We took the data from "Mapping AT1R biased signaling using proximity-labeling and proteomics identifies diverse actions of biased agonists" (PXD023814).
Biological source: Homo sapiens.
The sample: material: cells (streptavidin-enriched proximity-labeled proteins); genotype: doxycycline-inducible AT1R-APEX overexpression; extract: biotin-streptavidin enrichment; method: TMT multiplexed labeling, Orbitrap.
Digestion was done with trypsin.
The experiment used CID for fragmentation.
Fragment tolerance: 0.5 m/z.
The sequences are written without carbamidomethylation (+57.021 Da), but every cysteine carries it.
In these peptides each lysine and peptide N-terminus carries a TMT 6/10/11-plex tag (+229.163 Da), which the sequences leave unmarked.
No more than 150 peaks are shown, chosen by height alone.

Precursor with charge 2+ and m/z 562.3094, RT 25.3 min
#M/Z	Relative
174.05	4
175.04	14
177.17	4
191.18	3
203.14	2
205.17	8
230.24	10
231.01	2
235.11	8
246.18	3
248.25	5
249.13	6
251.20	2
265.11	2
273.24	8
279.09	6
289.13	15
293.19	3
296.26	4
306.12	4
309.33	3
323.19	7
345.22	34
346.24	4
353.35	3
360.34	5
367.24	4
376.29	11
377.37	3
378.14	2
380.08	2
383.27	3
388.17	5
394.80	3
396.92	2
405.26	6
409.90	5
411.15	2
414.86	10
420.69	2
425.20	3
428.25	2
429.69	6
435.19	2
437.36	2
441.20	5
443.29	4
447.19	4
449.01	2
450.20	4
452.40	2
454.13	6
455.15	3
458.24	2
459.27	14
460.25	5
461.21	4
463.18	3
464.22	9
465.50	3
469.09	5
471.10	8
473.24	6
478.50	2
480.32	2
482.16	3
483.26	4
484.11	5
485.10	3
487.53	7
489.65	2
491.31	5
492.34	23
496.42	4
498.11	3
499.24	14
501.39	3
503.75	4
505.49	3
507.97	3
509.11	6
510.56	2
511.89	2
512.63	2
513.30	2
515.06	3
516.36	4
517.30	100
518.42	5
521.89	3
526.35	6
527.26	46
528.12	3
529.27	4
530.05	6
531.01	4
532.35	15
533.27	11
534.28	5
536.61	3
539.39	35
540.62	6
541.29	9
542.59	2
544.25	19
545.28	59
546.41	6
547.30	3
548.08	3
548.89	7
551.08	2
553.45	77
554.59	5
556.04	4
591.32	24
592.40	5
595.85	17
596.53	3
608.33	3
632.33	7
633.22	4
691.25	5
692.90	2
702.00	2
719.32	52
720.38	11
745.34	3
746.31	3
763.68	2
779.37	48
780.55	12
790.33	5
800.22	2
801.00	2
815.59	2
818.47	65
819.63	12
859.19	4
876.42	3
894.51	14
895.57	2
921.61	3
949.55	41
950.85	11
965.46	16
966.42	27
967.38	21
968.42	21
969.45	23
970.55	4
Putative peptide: DFVQVMR, 0.99
Mods: only the fixed ones; Theoretical neutral mass: 1122.6059 Da; Bonds covered: 6 of 6; Protein match: DNA-dependent protein kinase catalytic subunit (PRKDC, P78527); Precursor neutral mass: 1122.604 Da; Stretches of unproven order: none
Marked peaks: 175.04 y1 +R, 306.12 y2 +M, 405.26 y3 +V, 632.33 y5 +VQ, 779.37 y6 +F, 345.22 b1 +D, 492.34 b2 +F, 591.32 b3 +V, 719.32 b4 +Q, 818.47 b5 +V, 949.55 b6 +M, 289.13 y2-NH3, 464.22 a2, 553.45 precursor-H2O(2+), 592.40 b3 M+1, 720.38 b4 M+1, 780.55 y6 M+1, 819.63 b5 M+1